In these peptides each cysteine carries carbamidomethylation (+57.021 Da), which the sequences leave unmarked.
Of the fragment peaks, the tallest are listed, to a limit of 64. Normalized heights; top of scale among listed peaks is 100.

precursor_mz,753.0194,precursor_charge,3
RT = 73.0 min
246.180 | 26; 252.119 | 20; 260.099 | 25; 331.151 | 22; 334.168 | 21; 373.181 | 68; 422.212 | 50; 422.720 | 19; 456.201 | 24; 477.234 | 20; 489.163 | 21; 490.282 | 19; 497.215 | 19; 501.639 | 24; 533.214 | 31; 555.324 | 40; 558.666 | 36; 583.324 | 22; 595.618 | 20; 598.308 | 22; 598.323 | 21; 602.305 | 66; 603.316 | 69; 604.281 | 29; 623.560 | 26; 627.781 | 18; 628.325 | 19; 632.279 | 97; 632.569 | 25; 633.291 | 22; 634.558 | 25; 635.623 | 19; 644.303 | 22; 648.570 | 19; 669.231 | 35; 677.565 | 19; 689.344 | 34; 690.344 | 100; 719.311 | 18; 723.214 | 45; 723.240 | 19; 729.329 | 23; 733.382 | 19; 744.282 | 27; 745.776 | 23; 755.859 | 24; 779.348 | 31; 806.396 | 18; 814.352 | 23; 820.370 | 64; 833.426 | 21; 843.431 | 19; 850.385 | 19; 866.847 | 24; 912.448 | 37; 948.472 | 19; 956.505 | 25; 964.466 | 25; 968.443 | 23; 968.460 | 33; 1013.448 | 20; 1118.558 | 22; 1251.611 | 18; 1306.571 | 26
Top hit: VCPFQPILYGDFMSPGSDVK - 0.90
Modifications: only the fixed ones
Calculated mass: 2256.0595 Da
Intensity explained: 22%
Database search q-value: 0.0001
Neutral mass: 2256.036 Da
Marked peaks:
246.180 | 26 y2; 252.119 | 20 none; 260.099 | 25 b2; 331.151 | 22 none; 334.168 | 21 none; 373.181 | 68 none; 422.212 | 50 none; 422.720 | 19 none; 456.201 | 24 none; 477.234 | 20 none; 489.163 | 21 none; 490.282 | 19 none; 497.215 | 19 none; 501.639 | 24 none; 533.214 | 31 none; 555.324 | 40 none; 558.666 | 36 none; 583.324 | 22 none; 595.618 | 20 none; 598.308 | 22 none; 598.323 | 21 none; 602.305 | 66 y6; 603.316 | 69 none; 604.281 | 29 a5; 623.560 | 26 none; 627.781 | 18 none; 628.325 | 19 none; 632.279 | 97 b5; 632.569 | 25 none; 633.291 | 22 none; 634.558 | 25 none; 635.623 | 19 none; 644.303 | 22 none; 648.570 | 19 none; 669.231 | 35 none; 677.565 | 19 none; 689.344 | 34 y7; 690.344 | 100 none; 719.311 | 18 none; 723.214 | 45 none; 723.240 | 19 none; 729.329 | 23 b6; 733.382 | 19 none; 744.282 | 27 none; 745.776 | 23 none; 755.859 | 24 y14-H2O^2; 779.348 | 31 none; 806.396 | 18 none; 814.352 | 23 none; 820.370 | 64 y8; 833.426 | 21 none; 843.431 | 19 none; 850.385 | 19 none; 866.847 | 24 none; 912.448 | 37 none; 948.472 | 19 none; 956.505 | 25 none; 964.466 | 25 none; 968.443 | 23 none; 968.460 | 33 none; 1013.448 | 20 none; 1118.558 | 22 b9; 1251.611 | 18 none; 1306.571 | 26 none

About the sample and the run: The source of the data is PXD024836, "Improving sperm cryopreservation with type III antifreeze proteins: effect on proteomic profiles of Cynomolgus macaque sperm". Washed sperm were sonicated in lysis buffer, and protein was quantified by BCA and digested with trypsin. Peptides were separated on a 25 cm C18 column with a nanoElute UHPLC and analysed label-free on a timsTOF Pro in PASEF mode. Sample details: organism: Macaca fascicularis; material: sperm. The digestion used trypsin. The measurements were made on timsTOF Pro.